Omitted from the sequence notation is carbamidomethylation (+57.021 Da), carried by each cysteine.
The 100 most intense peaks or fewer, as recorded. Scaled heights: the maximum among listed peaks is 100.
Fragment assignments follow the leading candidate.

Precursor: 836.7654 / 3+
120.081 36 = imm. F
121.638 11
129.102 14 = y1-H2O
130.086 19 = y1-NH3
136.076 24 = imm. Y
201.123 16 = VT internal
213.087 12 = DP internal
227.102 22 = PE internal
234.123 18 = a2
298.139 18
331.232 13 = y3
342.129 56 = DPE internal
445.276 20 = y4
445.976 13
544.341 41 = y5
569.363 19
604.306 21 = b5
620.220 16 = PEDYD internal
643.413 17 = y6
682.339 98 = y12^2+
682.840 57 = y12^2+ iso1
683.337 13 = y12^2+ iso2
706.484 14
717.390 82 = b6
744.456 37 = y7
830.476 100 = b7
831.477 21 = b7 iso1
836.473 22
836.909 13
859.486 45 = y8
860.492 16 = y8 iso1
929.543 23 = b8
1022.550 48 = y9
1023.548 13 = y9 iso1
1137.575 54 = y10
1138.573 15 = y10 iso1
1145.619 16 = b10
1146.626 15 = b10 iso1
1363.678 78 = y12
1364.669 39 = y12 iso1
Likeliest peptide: NFKDVLIVTDPEDYDTVVNALK
Conf.: 0.99
Chemical formula: C113H178N26O38
Mass error: -2.1 ppm
Intensity explained: 91%
Bonds covered: 13 of 21
Protein: Bifunctional purine biosynthesis protein PurH (purH, B9L973)
Measured neutral mass: 2507.274 Da
Residues the ladder does not order: N1-V5, T9-D10, P11-E12, A20-K22

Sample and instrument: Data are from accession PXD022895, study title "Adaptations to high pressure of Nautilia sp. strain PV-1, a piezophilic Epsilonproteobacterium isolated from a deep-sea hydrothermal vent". Sample: Nautilia sp. PV-1. Cells lysed in Laemmli buffer with sonication and urea, SDS-PAGE gel bands trypsin-digested, peptides desalted on a precolumn and separated on a 75 µm nano column; label-free spectral counting on Q Exactive HF with nanoelectrospray. Conditions of this sample: strain: PV-1; material: cells; genome: NZ_CP026530. Protease for the digest: trypsin. Recorded on Q Exactive HF.